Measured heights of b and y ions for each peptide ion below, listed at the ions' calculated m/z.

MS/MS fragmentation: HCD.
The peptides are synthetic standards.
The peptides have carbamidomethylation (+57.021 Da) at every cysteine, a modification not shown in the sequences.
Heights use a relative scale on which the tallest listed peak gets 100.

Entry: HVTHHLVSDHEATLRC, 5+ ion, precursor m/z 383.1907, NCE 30
<179.048, 14> [y1] <237.135, 21> [b2] <306.654, 50> [b5++] <335.150, 100> [y2]
<338.182, 9> [b3] <363.196, 27> [b6++] <388.528, 23> [b10+++] <412.730, 10> [b7++]
<431.543, 34> [b11+++] <443.714, 3> [y7++] <448.234, 51> [y3] <455.222, 11> [b12+++]
<475.241, 27> [b4] <513.759, 51> [b9++] <544.743, 8> [y9++] <549.281, 13> [y4]
<582.289, 9> [b10++] <612.300, 11> [b5] <620.318, 13> [y5] <749.361, 6> [y6]
<1026.512, 8> [b9]

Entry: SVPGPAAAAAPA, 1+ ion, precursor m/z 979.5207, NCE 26
<187.108, 3> [y2] <400.219, 1> [y5] <471.256, 2> [y6] <509.272, 2> [b6]
<580.309, 4> [b7] <639.346, 3> [y8] <651.346, 4> [b8] <722.383, 9> [b9]
<793.420, 100> [y10]

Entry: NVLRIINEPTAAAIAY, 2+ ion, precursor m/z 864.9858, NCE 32
<182.081, 23> [y1] <214.119, 30> [b2] <253.118, 33> [y2] <327.203, 15> [b3]
<366.202, 7> [y3] <476.782, 25> [b8++] <483.304, 13> [b4] <525.309, 22> [b9++]
<575.833, 63> [b10++] <596.388, 13> [b5] <611.351, 82> [b11++] <646.870, 100> [b12++]
<682.388, 28> [b13++] <709.472, 43> [b6] <777.414, 3> [y8] <823.515, 28> [b7]
<952.557, 88> [b8] <1150.658, 13> [b10] <1221.695, 15> [b11] <1292.732, 17> [b12]
<1363.769, 57> [b13] <1476.853, 5> [b14]